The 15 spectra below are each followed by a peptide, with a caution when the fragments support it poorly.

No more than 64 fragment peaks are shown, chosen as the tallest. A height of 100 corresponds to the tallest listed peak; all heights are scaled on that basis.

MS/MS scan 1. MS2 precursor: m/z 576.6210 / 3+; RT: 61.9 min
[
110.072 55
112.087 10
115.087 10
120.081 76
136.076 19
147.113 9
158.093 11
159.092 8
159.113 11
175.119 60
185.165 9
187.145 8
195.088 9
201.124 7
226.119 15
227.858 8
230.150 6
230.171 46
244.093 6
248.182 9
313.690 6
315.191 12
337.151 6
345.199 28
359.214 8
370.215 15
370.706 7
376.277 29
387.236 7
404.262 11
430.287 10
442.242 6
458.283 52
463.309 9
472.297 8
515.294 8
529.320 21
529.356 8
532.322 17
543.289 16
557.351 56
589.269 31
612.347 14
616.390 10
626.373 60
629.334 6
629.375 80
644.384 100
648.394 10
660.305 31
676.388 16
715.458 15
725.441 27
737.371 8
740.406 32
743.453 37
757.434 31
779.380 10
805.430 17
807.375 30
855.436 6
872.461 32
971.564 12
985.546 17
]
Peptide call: (tmt)-EDDAFLAGHTID(-h2o)GR (85%)
Peak identities: 120.081 is F immonium, 175.119 is y_1, 110.072 is H immonium, 230.171 is intact tag, 660.305 is b_4, 589.269 is b_3, 807.375 is b_5, 543.289 is y_5, 158.093 is y_1-NH3, 779.380 is a_5, 112.087 is R-NH3 immonium, 737.371 is y_7, 359.214 is b_1, 442.242 is y_4

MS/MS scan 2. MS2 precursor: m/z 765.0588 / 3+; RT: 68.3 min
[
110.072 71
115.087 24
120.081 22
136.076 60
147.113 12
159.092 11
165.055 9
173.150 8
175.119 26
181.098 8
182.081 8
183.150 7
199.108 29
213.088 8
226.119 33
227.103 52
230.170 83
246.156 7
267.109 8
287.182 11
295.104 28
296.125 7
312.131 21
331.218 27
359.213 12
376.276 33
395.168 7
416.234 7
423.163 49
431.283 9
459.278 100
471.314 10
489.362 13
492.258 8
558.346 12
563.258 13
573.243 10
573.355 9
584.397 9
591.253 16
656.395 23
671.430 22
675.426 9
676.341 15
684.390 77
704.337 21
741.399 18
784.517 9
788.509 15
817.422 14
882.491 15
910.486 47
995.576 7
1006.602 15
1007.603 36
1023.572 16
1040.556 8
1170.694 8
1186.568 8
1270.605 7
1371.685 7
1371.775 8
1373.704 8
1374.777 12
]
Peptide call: (tmt)-TQPQPEIPDGPSHLLSANY (90%)
Peak identities: 459.278 is b_2, 230.170 is intact tag, 684.390 is b_4, 110.072 is H immonium, 136.076 is Y immonium, 910.486 is b_6, 331.218 is b_1, 656.395 is a_4, 591.253 is int(PDGPSH), 1023.572 is b_7, 882.491 is a_6, 817.422 is y_7, 431.283 is a_2, 182.081 is y_1, 296.125 is y_2, 995.576 is a_7, 1270.605 is y_12

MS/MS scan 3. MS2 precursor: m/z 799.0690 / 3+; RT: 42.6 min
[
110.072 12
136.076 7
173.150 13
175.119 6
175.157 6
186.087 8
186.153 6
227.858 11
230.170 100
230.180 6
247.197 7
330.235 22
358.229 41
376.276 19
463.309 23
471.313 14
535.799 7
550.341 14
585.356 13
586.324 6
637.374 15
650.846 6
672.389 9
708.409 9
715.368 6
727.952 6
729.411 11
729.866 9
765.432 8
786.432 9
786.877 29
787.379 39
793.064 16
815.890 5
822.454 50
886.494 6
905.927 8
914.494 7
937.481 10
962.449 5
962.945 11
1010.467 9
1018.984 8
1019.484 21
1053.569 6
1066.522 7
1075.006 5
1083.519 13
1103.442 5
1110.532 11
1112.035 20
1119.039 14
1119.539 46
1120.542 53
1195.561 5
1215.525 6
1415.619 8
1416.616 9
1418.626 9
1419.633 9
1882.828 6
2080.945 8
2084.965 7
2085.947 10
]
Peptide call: (tmt)-QLNSGGQREEEDGGASSSK(tmt) as its M+1 isotope (99%)
Peak identities: 230.170 is intact tag, 822.454 is y_7, 358.229 is b_1, 787.379 is b_12++ isotope, 786.877 is b_12++, 463.309 is y_2, 330.235 is a_1, 1019.484 is y_18++ isotope, 376.276 is y_1, 793.064 is precursor-NH3+++, 637.374 is y_4, 471.313 is b_2, 550.341 is y_3, 585.356 is b_3, 962.945 is y_17++ isotope, 729.411 is b_5, 937.481 is y_8, 786.432 is b_6, 1010.467 is y_18-NH3++, 708.409 is y_5, 672.389 is b_4, 186.087 is int(GQ), 765.432 is y_6, 1018.984 is y_18++, 1066.522 is y_9, 914.494 is b_7, 535.799 is b_8++, 886.494 is a_7, 1053.569 is b_8-NH3, 1195.561 is y_10, 962.449 is y_17++

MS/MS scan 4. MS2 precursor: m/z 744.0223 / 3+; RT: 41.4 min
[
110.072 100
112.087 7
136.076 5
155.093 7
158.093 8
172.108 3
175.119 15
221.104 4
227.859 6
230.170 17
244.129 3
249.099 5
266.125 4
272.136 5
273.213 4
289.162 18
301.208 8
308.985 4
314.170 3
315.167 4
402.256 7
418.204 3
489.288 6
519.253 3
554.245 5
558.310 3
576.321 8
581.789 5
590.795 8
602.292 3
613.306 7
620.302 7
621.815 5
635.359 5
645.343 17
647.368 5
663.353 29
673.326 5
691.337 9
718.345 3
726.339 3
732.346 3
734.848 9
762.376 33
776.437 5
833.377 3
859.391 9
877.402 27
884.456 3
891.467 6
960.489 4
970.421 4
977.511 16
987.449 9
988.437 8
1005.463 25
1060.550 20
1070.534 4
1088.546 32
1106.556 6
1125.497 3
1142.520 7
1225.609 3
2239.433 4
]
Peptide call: (tmt)-ATSSSLDS(-h2o)QHQDAATTEGGR (75%) / (tmt)-ATSSSLD(-h2o)SQHQDAATTEGGR (15%)
Localization is not certain.
Peak identities, taking the likeliest candidate: 110.072 is H immonium, 762.376 is y_8, 1088.546 is b_9, 663.353 is b_5, 877.402 is y_9, 1005.463 is y_10, 1060.550 is a_9, 289.162 is y_3, 645.343 is b_5-H2O, 230.170 is intact tag, 175.119 is y_1, 734.848 is b_12++, 859.391 is y_9-H2O, 691.337 is y_7, 987.449 is y_10-H2O, 301.208 is b_1, 576.321 is b_4, 158.093 is y_1-NH3, 988.437 is y_10-NH3, 620.302 is y_6, 1142.520 is y_11, 613.306 is b_10++, 112.087 is R-NH3 immonium, 402.256 is b_2, 489.288 is b_3, 891.467 is b_7, 635.359 is a_5, 673.326 is y_7-H2O, 272.136 is y_3-NH3, 776.437 is b_6, 266.125 is int(QH), 1070.534 is b_9-H2O, 273.213 is a_1, 960.489 is b_8, 558.310 is b_4-H2O, 1125.497 is y_11-NH3, 519.253 is y_5, 602.292 is y_6-H2O, 244.129 is int(AAT), 726.339 is b_12-NH3++, 418.204 is y_4, 1225.609 is b_10

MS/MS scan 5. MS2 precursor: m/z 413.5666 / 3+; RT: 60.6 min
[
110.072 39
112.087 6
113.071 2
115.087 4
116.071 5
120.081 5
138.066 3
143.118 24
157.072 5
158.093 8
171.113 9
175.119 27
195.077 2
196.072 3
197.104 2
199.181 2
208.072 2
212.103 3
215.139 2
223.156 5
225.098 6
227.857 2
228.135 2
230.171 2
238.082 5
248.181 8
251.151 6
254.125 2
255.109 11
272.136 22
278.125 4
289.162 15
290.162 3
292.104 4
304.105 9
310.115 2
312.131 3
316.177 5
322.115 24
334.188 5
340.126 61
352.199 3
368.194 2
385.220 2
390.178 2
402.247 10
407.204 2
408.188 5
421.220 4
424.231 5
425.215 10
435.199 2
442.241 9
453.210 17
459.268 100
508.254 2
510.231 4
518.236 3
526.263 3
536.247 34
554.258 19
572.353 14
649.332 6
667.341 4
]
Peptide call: DSHITLIGLNR (99%)
Peak identities: 459.268 is y_4, 340.126 is b_3, 110.072 is H immonium, 536.247 is b_5-H2O, 175.119 is y_1, 143.118 is int(IG-CO), 322.115 is b_3-H2O, 272.136 is y_2-NH3, 554.258 is b_5, 453.210 is b_4, 289.162 is y_2, 572.353 is y_5, 402.247 is y_3, 425.215 is a_4, 171.113 is int(IG), 442.241 is y_4-NH3, 158.093 is y_1-NH3, 225.098 is int(SH), 649.332 is b_6-H2O, 112.087 is R-NH3 immonium, 251.151 is int(HI), 334.188 is int(HIT-H2O), 223.156 is int(HI-CO), 667.341 is b_6, 312.131 is a_3, 526.263 is a_5, 352.199 is int(HIT), 385.220 is y_3-NH3, 215.139 is int(IT), 435.199 is b_4-H2O, 197.104 is int(SH-CO), 228.135 is int(LN)

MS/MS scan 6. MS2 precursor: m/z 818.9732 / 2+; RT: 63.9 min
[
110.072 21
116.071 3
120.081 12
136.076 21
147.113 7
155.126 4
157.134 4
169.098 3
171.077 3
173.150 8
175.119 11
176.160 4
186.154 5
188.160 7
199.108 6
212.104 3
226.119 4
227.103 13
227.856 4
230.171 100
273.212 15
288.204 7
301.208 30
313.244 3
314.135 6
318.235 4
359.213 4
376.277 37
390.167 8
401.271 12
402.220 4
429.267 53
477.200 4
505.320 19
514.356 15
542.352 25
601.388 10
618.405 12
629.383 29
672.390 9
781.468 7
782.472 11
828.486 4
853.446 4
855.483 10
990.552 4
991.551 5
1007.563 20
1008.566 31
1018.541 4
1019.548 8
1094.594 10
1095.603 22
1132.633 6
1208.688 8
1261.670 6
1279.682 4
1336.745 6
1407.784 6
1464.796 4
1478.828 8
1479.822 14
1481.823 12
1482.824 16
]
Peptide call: (tmt)-AQLSPEYLEK(tmt) as its M+1 isotope (99%)
Peak identities: 230.171 is intact tag, 429.267 is b_2, 376.277 is y_1, 1008.566 is y_6 isotope, 301.208 is b_1, 629.383 is b_4, 542.352 is b_3, 1095.603 is y_7 isotope, 136.076 is Y immonium, 1007.563 is y_6, 505.320 is y_2, 273.212 is a_1, 514.356 is a_3, 227.103 is int(PE), 618.405 is y_3, 401.271 is a_2, 782.472 is y_4 isotope, 1094.594 is y_7, 601.388 is a_4, 855.483 is b_6, 390.167 is int(PEY), 1019.548 is b_7 isotope, 781.468 is y_4, 314.135 is int(SPE), 199.108 is int(PE-CO), 991.551 is a_7 isotope, 990.552 is a_7, 477.200 is int(SPEY), 1018.541 is b_7

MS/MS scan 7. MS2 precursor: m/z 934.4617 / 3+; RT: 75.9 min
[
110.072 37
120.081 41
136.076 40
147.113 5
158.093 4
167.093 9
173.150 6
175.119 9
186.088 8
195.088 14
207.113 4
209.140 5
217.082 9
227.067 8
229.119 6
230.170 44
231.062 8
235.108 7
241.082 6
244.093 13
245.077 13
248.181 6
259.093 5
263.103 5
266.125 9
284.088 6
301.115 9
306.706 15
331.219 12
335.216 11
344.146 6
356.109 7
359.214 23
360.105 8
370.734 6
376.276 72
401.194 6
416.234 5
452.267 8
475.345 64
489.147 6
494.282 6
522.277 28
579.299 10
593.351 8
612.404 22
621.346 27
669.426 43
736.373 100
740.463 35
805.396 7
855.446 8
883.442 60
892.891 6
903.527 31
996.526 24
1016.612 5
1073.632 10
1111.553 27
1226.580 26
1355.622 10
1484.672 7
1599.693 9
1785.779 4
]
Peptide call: (tmt)-EYVDFLDDEEDQGIYAGHVK(tmt) as its M+1 isotope (99%)
Peak identities: 736.373 is b_4, 376.276 is y_1, 475.345 is y_2, 883.442 is b_5, 230.170 is intact tag, 669.426 is y_4, 120.081 is F immonium, 136.076 is Y immonium, 110.072 is H immonium, 740.463 is y_5, 903.527 is y_6, 522.277 is b_2, 1111.553 is b_7, 621.346 is b_3, 1226.580 is b_8, 996.526 is b_6, 359.214 is b_1, 612.404 is y_3, 306.706 is y_3++, 195.088 is int(GH), 245.077 is int(DE), 244.093 is int(DQ), 331.219 is a_1, 335.216 is y_4++, 1355.622 is b_9, 1073.632 is y_8, 167.093 is int(GH-CO), 217.082 is int(DE-CO), 301.115 is int(DQG), 1599.693 is b_11, 266.125 is int(AGH), 227.067 is int(DE-H2O), 855.446 is a_5, 360.105 is int(DDE), 186.088 is int(QG), 593.351 is a_3, 231.062 is int(DD), 452.267 is y_6++, 1484.672 is b_10, 235.108 is int(YA), 494.282 is a_2, 344.146 is int(LDD), 489.147 is int(DDEE), 241.082 is int(EE-H2O), 229.119 is int(LD), 370.734 is y_5++, 1016.612 is y_7, 259.093 is int(EE), 263.103 is int(DF), 158.093 is int(QG-CO), 207.113 is int(YA-CO)

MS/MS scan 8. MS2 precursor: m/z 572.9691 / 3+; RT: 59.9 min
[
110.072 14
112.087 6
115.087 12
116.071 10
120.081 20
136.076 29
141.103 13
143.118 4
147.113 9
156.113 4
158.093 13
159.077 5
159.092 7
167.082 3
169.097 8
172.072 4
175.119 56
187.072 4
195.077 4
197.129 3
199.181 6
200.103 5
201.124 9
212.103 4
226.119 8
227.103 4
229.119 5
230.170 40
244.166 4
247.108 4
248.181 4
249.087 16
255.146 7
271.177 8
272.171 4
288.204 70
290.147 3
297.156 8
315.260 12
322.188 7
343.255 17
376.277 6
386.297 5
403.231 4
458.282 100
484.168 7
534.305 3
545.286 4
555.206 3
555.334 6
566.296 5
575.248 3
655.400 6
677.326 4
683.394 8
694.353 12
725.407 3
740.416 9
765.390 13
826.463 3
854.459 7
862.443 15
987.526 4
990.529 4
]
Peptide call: (tmt)-IDPQGNPAQYDIR as its M+1 isotope (99%)
Peak identities: 458.282 is b_2, 288.204 is y_2, 175.119 is y_1, 230.170 is intact tag, 136.076 is Y immonium, 343.255 is b_1, 862.443 is y_7, 765.390 is y_6, 158.093 is y_1-NH3, 141.103 is int(PA-CO), 694.353 is y_5, 315.260 is a_1, 740.416 is b_5, 201.124 is int(DI-CO), 169.097 is int(PA), 271.177 is y_2-NH3, 297.156 is int(PAQ), 226.119 is int(PQ), 683.394 is b_4, 854.459 is b_6, 655.400 is a_4, 555.334 is b_3, 112.087 is R-NH3 immonium, 229.119 is int(DI), 200.103 is int(AQ), 566.296 is y_4, 212.103 is int(NP), 677.326 is y_5-NH3, 403.231 is y_3, 172.072 is int(GN), 575.248 is int(PAQYD), 826.463 is a_6

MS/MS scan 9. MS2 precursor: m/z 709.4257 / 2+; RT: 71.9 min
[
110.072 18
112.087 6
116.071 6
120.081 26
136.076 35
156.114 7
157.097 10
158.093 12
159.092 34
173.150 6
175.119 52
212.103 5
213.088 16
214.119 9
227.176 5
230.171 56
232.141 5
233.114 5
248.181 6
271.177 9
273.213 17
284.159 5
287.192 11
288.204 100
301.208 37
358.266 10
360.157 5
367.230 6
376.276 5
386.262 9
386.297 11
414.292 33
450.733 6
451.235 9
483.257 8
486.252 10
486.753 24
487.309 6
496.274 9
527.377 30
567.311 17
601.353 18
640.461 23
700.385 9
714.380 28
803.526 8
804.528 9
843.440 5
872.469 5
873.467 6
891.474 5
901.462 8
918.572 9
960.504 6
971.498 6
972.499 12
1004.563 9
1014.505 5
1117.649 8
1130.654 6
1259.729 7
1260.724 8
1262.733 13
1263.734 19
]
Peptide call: (tmt)-AIILYNPDIR as its M+1 isotope (99%)
Peak identities: 288.204 is y_2, 230.171 is intact tag, 175.119 is y_1, 301.208 is b_1, 136.076 is Y immonium, 414.292 is b_2, 527.377 is b_3, 640.461 is b_4, 273.213 is a_1, 213.088 is int(PD), 158.093 is y_1-NH3, 386.297 is a_2, 271.177 is y_2-NH3, 804.528 is b_5 isotope, 803.526 is b_5, 483.257 is y_4-NH3, 112.087 is R-NH3 immonium, 873.467 is y_7-H2O isotope, 227.176 is int(II), 872.469 is y_7-H2O, 212.103 is int(NP)

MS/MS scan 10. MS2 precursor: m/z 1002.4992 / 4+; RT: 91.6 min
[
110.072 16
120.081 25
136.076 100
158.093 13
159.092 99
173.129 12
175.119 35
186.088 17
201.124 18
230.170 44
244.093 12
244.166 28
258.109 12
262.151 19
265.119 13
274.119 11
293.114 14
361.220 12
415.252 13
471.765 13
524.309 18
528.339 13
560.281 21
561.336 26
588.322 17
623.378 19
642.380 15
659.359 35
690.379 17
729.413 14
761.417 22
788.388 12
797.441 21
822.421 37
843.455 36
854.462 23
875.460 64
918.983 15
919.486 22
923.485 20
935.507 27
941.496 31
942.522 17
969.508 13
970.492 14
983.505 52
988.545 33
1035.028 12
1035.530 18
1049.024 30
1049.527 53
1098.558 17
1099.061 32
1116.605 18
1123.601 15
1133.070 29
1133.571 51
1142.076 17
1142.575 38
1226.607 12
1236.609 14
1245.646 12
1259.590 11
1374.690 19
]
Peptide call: (tmt)-GATEAYLWDK(tmt)NEEMVSWYEEQINAESIVSR as its M+1 isotope (99%)
Peak identities: 136.076 is Y immonium, 159.092 is W immonium, 875.460 is y_8, 1049.527 is b_14++ isotope, 983.505 is b_13++, 1133.571 is b_16-NH3++, 230.170 is intact tag, 1142.575 is b_16++ isotope, 822.421 is b_6, 175.119 is y_1, 659.359 is b_5, 988.545 is y_9, 1099.061 is b_15++ isotope, 1049.024 is b_14++, 1133.070 is b_16-H2O++, 935.507 is b_7, 561.336 is y_5, 854.462 is b_11++, 919.486 is b_12++ isotope, 761.417 is y_7, 797.441 is b_10++, 1374.690 is y_12, 262.151 is y_2, 1116.605 is y_10, 201.124 is int(SI), 588.322 is b_4, 1142.076 is b_16++, 186.088 is int(NA), 690.379 is y_6, 1098.558 is b_15++, 918.983 is b_12++, 1236.609 is b_9, 293.114 is int(YE), 265.119 is int(YE-CO), 158.093 is y_1-NH3, 244.093 is int(NE), 173.129 is int(SI-CO), 361.220 is y_3, 1245.646 is y_11, 258.109 is int(EQ), 1226.607 is b_17-NH3++, 274.119 is int(SW)

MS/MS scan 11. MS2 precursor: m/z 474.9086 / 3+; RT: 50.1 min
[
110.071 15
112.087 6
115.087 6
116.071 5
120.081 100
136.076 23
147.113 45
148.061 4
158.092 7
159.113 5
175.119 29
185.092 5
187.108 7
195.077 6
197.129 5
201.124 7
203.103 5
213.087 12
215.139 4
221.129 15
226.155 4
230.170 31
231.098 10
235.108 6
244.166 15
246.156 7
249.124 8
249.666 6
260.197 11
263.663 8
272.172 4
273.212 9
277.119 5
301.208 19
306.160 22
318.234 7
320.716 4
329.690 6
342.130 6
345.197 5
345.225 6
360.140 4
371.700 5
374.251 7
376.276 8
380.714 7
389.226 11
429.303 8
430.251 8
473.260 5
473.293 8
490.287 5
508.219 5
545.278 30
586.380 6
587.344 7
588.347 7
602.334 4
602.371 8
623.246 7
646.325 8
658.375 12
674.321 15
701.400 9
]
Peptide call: K(tmt)LDDVDSDMR (85%)
Peak identities: 230.170 is intact tag, 175.119 is y_1, 306.160 is y_2, 701.400 is b_4, 158.092 is y_1-NH3, 623.246 is y_5, 112.087 is R-NH3 immonium, 586.380 is b_3, 508.219 is y_4

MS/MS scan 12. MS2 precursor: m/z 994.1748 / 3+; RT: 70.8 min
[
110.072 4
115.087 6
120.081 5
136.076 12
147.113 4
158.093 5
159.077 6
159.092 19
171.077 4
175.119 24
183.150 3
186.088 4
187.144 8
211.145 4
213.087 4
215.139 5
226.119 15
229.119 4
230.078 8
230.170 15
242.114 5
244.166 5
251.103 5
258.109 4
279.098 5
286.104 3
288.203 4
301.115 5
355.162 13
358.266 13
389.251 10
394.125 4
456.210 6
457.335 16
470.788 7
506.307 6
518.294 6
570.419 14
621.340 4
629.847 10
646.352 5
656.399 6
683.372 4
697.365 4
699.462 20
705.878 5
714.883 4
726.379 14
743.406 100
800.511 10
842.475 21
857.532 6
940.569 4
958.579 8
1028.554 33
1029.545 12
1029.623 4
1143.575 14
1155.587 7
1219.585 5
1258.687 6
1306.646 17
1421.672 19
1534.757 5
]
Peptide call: K(tmt)VIETGTANDSTIDYDWVPQETLR (90%) / (tmt)-KVIETGTANDSTIDYDWVPQETLR (5%)
Localization is not certain.
Peak identities, taking the likeliest candidate: 743.406 is y_6, 1028.554 is y_8, 175.119 is y_1, 842.475 is y_7, 699.462 is b_4, 159.092 is W immonium, 1421.672 is y_11, 1306.646 is y_10, 457.335 is b_2, 230.170 is intact tag, 226.119 is int(PQ), 570.419 is b_3, 726.379 is y_6-NH3, 1143.575 is y_9, 355.162 is int(PQE), 136.076 is Y immonium, 629.847 is b_10++, 800.511 is b_5, 389.251 is y_3, 958.579 is b_7, 187.144 is int(TI-CO), 230.078 is int(ND), 470.788 is b_7-H2O++, 506.307 is b_8-H2O++, 518.294 is y_4, 857.532 is b_6, 1258.687 is b_10, 159.077 is int(TG), 456.210 is int(PQET), 279.098 is int(DY), 251.103 is int(DY-CO), 1534.757 is y_12, 215.139 is int(TI), 646.352 is y_5, 158.093 is y_1-NH3, 301.115 is int(AND), 394.125 is int(DYD), 288.203 is y_2, 940.569 is b_7-H2O, 1029.623 is b_8, 714.883 is b_12-H2O++, 258.109 is int(QE), 186.088 is int(AN), 229.119 is int(ID), 621.340 is b_10-NH3++

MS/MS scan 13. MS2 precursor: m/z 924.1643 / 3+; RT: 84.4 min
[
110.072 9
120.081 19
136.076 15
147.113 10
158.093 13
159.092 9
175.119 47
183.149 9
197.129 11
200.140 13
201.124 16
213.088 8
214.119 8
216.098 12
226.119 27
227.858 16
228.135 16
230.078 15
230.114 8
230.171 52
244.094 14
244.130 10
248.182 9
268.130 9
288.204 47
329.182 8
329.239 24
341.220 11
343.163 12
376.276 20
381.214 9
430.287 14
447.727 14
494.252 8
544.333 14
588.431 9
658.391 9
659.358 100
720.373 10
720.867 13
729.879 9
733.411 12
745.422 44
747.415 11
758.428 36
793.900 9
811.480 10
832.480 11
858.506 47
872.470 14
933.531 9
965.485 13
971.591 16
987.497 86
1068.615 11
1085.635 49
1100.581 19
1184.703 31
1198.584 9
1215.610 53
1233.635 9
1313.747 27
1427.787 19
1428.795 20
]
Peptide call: VTNDVNDLDK(tmt)NEVNIISGALELR (99%)
Peak identities: 230.171 is intact tag, 1085.635 is y_10, 288.204 is y_2, 858.506 is y_8, 175.119 is y_1, 745.422 is y_7, 1184.703 is y_11, 1313.747 is y_12, 1428.795 is y_13 isotope, 1427.787 is y_13, 201.124 is b_2, 971.591 is y_9, 720.867 is b_11-NH3++, 158.093 is y_1-NH3, 216.098 is int(SGA), 343.163 is int(NDL), 341.220 is int(NII), 1068.615 is y_10-NH3, 720.373 is b_11-H2O++, 1233.635 is b_21-NH3++, 793.900 is b_12++, 658.391 is y_6, 329.182 is int(ISGA)

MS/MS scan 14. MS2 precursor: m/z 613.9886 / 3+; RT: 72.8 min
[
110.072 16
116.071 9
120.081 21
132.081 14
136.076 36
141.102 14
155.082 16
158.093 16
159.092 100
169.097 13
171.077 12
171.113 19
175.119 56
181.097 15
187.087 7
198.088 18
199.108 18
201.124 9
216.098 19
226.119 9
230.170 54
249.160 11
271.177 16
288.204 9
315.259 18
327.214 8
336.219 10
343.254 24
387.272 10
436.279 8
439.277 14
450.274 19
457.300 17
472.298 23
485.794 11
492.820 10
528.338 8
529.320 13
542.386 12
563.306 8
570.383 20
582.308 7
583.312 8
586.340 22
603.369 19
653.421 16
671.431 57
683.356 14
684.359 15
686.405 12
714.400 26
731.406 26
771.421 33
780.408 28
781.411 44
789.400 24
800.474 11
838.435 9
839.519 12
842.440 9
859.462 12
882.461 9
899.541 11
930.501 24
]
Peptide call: (tmt)-IEGGQGWTPTMYIR as its M+2 isotope (99%)
Peak identities: 159.092 is W immonium, 175.119 is y_1, 230.170 is intact tag, 781.411 is y_6 isotope, 136.076 is Y immonium, 771.421 is b_6, 780.408 is y_6, 714.400 is b_5, 343.254 is b_1, 472.298 is b_2, 586.340 is b_4, 315.259 is a_1, 271.177 is y_2-NH3, 158.093 is y_1-NH3, 684.359 is y_5 isotope, 683.356 is y_5, 529.320 is b_3, 686.405 is a_5, 288.204 is y_2, 583.312 is y_4 isotope, 582.308 is y_4

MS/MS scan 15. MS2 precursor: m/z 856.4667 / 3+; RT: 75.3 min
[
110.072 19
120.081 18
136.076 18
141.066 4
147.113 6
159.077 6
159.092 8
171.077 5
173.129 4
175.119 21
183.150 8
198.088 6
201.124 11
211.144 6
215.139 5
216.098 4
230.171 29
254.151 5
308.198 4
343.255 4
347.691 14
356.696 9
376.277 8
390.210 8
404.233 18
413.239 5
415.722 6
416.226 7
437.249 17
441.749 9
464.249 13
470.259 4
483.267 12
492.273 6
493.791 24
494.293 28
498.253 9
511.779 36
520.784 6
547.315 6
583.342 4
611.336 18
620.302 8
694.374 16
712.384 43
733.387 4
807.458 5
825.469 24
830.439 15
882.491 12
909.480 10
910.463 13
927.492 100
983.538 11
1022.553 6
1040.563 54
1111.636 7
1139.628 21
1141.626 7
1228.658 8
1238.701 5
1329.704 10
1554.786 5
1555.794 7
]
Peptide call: (tmt)-D(-h2o)GNLTLGTGVVTSTLPPLTESQR (85%)
Peak identities: 927.492 is y_8, 1040.563 is b_9, 712.384 is b_5, 230.171 is intact tag, 825.469 is b_6, 175.119 is y_1, 1139.628 is b_10, 611.336 is b_4, 694.374 is b_5-H2O, 830.439 is y_7, 464.249 is y_8++, 910.463 is y_8-NH3, 882.491 is b_7, 201.124 is int(VT), 983.538 is b_8, 1329.704 is y_12, 909.480 is y_8-H2O, 498.253 is b_3, 390.210 is y_3, 183.150 is int(LP-CO), 620.302 is y_5, 1228.658 is y_11, 1141.626 is y_10, 1111.636 is a_10, 198.088 is int(SQ-H2O), 1022.553 is b_9-H2O, 415.722 is y_7++, 159.077 is int(GT), 211.144 is int(LP), 807.458 is b_6-H2O, 215.139 is int(LT), 1238.701 is b_11, 173.129 is int(VT-CO), 733.387 is y_6, 470.259 is a_3, 141.066 is int(GT-H2O), 308.198 is int(LPP), 216.098 is int(SQ), 583.342 is a_4

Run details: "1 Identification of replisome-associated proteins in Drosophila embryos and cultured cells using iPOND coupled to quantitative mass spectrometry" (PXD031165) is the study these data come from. This one is from Drosophila melanogaster. Recorded for this sample: extract: iPOND streptavidin pull-down of EdU-labelled nascent chromatin; multiplexed conditions: EdU pulse and thymidine chase replicates. The protein sample was treated with trypsin for digestion. The fragmentation method was HCD.